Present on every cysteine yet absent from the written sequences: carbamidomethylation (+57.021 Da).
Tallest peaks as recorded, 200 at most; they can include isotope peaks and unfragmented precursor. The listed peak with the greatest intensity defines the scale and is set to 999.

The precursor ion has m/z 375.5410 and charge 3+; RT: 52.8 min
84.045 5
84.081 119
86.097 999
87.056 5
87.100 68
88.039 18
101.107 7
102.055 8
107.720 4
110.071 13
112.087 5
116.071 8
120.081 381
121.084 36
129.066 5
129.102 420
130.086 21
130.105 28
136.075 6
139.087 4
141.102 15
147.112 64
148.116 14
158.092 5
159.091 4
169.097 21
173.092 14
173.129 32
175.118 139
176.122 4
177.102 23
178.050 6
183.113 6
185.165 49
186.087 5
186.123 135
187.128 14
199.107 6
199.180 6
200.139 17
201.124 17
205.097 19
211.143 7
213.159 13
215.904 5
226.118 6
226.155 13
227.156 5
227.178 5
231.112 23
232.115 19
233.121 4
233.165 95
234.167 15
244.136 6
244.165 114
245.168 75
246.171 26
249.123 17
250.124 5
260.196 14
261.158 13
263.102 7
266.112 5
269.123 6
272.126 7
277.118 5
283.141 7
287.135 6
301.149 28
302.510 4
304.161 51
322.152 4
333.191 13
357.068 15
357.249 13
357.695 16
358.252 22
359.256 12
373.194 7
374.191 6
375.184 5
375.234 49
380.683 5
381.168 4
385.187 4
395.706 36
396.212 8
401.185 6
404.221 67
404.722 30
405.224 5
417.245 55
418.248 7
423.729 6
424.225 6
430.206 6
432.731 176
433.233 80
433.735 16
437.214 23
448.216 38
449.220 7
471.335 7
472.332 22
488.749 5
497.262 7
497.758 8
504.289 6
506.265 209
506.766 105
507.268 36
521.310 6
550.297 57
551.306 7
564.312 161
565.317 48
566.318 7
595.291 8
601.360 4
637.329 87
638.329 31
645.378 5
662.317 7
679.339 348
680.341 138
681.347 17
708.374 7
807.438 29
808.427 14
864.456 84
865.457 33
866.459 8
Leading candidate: IFGKDFLER
P(correct): 99%
Other candidates: none in contention
PTMs: none
Elemental formula: C53H81N13O14
Error: -1.3 ppm
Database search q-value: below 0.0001
Protein: E1 ubiquitin-activating enzyme (A0A7M7T829)
Location: 454-462
Order not fixed by the main ion series: none
Interpreted peaks: 84.045 immonium E-H2O, 84.081 immonium K-NH3, 86.097 immonium L/I, 87.100 immonium L/I M+1, 88.039 immonium D, 101.107 immonium K, 102.055 immonium E, 112.087 immonium R-NH3, 120.081 immonium F, 121.084 immonium F M+1, 158.092 y1-NH3, 175.118 y1, 176.122 y1 M+1, 177.102 FG-CO internal, 186.123 GK internal, 187.128 GK internal M+1, 205.097 FG internal, 233.165 a2, 234.167 a2 M+1, 261.158 b2, 263.102 DF internal, 287.135 y2-NH3, 301.149 GKD internal, 304.161 y2, 333.191 FGK internal, 395.706 y6-NH3^2, 404.221 y6^2, 404.722 y6^2 M+1, 405.224 y6^2 M+2, 417.245 y3, 418.248 y3 M+1, 423.729 y7-H2O^2, 432.731 y7^2, 433.233 y7^2 M+1, 433.735 y7^2 M+2, 448.216 FGKD internal, 449.220 FGKD internal M+1, 497.262 y8-H2O^2, 506.265 y8^2, 506.766 y8^2 M+1, 507.268 y8^2 M+2, 564.312 y4, 565.317 y4 M+1, 566.318 y4 M+2, 662.317 y5-NH3, 679.339 y5, 680.341 y5 M+1, 681.347 y5 M+2, 708.374 b6, 807.438 y6, 864.456 y7, 865.457 y7 M+1, 866.459 y7 M+2

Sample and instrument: The sample analysed here came from Nasonia vitripennis. The enzyme used for digestion was trypsin. Instrument for these spectra: Q Exactive HF.